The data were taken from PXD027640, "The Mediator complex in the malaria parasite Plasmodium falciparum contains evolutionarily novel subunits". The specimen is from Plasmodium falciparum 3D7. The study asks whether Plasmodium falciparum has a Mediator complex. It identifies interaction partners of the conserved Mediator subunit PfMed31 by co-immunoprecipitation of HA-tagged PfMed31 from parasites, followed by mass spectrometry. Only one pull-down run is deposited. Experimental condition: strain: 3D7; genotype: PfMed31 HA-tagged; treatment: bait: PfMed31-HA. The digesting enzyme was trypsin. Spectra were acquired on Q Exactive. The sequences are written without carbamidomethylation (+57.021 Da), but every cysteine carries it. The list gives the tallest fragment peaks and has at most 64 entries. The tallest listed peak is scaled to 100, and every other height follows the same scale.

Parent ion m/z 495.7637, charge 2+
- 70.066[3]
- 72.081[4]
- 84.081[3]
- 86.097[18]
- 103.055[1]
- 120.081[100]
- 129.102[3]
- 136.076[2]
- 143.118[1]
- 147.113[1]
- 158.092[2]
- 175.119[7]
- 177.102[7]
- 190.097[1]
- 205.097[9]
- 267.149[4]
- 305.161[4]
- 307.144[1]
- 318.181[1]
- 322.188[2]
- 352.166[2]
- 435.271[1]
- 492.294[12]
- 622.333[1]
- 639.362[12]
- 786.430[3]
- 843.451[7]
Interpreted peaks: 175.119 is y1 +R, 322.188 is y2 +F, 435.271 is y3 +I, 492.294 is y4 +G, 639.362 is y5 +F, 786.430 is y6 +F, 843.451 is y7 +G, 205.097 is b2 +FG, 352.166 is b3 +F, 158.092 is y1-NH3, 305.161 is y2-NH3, 622.333 is y5-NH3, 177.102 is a2, 318.181 is internal-FGI, 86.097 is Imm-L/I, 120.081 is Imm-F
ID: FGFFGIFR, firm
Error: +0.5 ppm | Intensity explained: 89% | Observed mass: 989.513 Da | Residues whose order the peaks leave open: none